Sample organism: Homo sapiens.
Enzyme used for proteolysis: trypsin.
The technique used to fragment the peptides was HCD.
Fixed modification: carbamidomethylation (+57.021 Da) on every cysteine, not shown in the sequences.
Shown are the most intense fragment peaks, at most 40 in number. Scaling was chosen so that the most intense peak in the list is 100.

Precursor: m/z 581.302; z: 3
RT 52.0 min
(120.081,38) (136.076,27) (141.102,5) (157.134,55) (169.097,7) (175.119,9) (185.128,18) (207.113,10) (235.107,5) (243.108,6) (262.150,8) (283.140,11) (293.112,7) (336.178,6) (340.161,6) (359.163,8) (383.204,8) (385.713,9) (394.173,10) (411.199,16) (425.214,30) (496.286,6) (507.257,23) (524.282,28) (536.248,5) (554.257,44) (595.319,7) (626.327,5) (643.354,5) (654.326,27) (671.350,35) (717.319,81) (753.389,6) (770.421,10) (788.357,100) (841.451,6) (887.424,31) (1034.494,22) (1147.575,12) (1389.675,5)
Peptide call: AIPANGALFVAYEYSR
Conf.: 99%
Mods: none
Formula: C81H120N20O23
Calculated mass: 1740.8835 Da
Matched intensity: 83%
Backbone bonds with an ion: 12 of 15
Measured neutral mass: 1740.884 Da
Residues whose order the peaks leave open: A1-I2, P3-A4, N5-G6
Annotation: y1 +R (175.12), y2 +S (262.15), y3 +Y (425.21), y4 +E (554.26), y5 +Y (717.32), y5 2+ (359.16), y6 +A (788.36), y7 +V (887.42), y8 +F (1034.49), y9 +L (1147.58), y12 +NGA (1389.68), b2 +AI (185.13), b6 (524.28), b7 +A (595.32), y4-H2O (536.25), b6-NH3 (507.26), a2 (157.13), a6 (496.29), PA-CO internal (141.10), PA internal (169.10), AY-CO internal (207.11), AY internal (235.11), ANG internal (243.11), PAN internal (283.14), YE internal (293.11), PANG internal (340.16), PANGA internal (411.20), Imm-F (120.08), Imm-Y (136.08)